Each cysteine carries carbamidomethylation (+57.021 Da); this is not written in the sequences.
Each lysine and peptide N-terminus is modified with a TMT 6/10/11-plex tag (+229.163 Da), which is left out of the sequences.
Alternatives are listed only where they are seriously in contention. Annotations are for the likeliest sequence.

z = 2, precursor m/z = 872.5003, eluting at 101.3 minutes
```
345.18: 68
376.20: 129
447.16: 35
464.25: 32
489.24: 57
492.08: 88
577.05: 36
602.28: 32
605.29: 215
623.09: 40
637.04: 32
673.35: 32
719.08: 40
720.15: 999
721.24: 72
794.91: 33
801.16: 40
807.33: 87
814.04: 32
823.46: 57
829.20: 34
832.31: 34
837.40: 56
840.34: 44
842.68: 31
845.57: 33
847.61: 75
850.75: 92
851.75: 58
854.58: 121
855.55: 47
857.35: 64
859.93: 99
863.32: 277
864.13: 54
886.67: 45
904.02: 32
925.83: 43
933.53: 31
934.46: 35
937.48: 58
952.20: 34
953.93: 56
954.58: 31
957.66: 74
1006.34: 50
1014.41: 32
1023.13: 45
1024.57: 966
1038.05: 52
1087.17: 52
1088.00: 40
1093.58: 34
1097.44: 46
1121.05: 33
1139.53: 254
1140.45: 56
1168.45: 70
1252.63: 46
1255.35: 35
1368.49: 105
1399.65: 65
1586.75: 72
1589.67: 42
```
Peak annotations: 345.18 b1, 376.20 y1, 464.25 a2, 489.24 y2, 492.08 b2, 602.28 y3, 605.29 b3, 720.15 b4, 721.24 b4 iso1, 807.33 b5, 863.32 precursor-H2O++, 937.48 y6, 1024.57 y7, 1139.53 y8, 1140.45 y8 iso1, 1252.63 y9, 1368.49 b10, 1399.65 y10
Top hit: DFLN[Deamidated]SFSTLLK
Certainty: 99%
Mods: deamidation on N4 | Chemical formula: C76[13C]8H132N14[15N]2O23 | Backbone bonds with an ion: 8 of 10 | From protein: Guanylate cyclase soluble subunit alpha-1 (Gucy1a1, Q9ERL9) | Location: 161-171 | Observed mass: 1742.986 Da | Stretches of unproven order: F6-T8

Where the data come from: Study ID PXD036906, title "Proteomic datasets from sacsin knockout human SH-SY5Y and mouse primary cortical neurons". In terms of species, the sample is from Mus musculus. Protease: trypsin. MS/MS fragmentation: CID. MS2 resolution: low (0.5 m/z tolerance).